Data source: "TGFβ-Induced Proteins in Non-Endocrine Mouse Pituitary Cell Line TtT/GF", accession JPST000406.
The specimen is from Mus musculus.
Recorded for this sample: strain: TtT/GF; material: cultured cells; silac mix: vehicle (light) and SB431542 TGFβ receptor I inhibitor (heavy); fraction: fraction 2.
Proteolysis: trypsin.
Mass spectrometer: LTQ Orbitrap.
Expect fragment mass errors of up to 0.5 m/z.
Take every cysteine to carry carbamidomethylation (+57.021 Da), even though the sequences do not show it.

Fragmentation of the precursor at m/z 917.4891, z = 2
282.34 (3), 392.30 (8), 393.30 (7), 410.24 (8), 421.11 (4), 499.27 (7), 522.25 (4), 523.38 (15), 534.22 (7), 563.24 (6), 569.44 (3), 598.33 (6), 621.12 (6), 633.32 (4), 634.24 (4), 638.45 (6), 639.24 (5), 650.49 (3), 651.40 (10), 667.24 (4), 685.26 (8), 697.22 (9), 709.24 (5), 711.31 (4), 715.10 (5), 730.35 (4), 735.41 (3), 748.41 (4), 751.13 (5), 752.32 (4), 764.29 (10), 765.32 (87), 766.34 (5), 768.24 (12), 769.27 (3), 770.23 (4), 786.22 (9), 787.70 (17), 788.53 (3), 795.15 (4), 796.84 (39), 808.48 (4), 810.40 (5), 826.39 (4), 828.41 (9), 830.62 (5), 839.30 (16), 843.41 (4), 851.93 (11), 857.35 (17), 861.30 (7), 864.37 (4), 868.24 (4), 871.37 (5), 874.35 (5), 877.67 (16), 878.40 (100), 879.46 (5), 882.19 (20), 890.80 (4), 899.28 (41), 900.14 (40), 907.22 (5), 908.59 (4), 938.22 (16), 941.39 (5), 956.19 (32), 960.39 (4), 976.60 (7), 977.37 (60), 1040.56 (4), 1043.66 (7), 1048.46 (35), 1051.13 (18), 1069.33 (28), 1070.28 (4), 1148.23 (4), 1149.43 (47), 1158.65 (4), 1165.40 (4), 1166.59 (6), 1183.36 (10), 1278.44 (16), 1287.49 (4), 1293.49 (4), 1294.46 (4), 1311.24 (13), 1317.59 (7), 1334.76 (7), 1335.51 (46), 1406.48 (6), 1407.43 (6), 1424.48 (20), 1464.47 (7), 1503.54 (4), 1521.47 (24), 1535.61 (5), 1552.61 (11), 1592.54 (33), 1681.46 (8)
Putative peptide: IQAGEGETAVLNQLQEK[Label:13C(6)]
Probability: 0.99
Other possibilities: -
Modified residues: a heavy SILAC label on K17 | Formula: C71[13C]6H130N22O29 | Monoisotopic mass: 1832.9575 Da | Share of listed intensity explained: 66% | Backbone bonds with an ion: 15 of 16 | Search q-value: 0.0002 | Protein's organism: Mus musculus | Precursor neutral mass: 1832.964 Da | Stretches of unproven order: I1-Q2
Identified fragments:
410.24 → y3
523.38 → y4
651.40 → y5
667.24 → b7-H2O
685.26 → b7
765.32 → y6
766.34 → y6 13C
768.24 → b8-H2O
786.22 → b8
787.70 → y15-H2O 2+
796.84 → y15 2+
839.30 → b9-H2O
851.93 → y16-H2O 2+
857.35 → b9
878.40 → y7
879.46 → y7 13C
938.22 → b10-H2O
956.19 → b10
960.39 → y8-NH3
977.37 → y8
1048.46 → y9
1069.33 → b11
1070.28 → b11 13C
1149.43 → y10
1165.40 → b12-H2O
1183.36 → b12
1278.44 → y11
1293.49 → b13-H2O
1311.24 → b13
1317.59 → y12-H2O
1335.51 → y12
1406.48 → b14-H2O
1424.48 → b14
1464.47 → y13
1503.54 → y14-H2O
1521.47 → y14
1535.61 → b15-NH3
1552.61 → b15
1592.54 → y15
1681.46 → b16